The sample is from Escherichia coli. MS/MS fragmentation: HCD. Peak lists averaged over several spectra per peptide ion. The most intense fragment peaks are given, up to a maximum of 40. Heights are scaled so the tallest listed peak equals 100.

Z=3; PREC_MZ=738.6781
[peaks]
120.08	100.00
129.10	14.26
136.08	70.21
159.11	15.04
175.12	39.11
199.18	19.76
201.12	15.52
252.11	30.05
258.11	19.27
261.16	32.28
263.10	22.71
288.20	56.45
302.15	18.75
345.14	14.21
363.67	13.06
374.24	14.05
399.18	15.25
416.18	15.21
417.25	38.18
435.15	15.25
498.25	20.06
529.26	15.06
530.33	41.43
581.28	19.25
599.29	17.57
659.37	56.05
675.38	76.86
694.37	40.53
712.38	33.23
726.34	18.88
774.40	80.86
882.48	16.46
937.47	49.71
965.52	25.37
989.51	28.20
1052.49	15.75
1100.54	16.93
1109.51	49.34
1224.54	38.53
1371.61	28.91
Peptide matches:
#1 LSGEAAQSVFDGDYDEIEIR [99%]
PTMs: none | Monoisotopic mass: 2213.0124 Da | Organism: Escherichia coli
Annotation:
y_1	175.12
y_2	288.20
y_3	417.25
y_4	530.33
y_5	659.37
y_6	774.40
y_7	937.47
y_8	1052.49
y_9	1109.51
y_10	1224.54
y_11	1371.61
b_2	201.12
b_6	529.26
b_8-H2O	726.34
internal-GEA	258.11
internal-FD	263.10
internal-SGEA	345.14
internal-FDGD	435.15
Imm-F	120.08
Imm-Y	136.08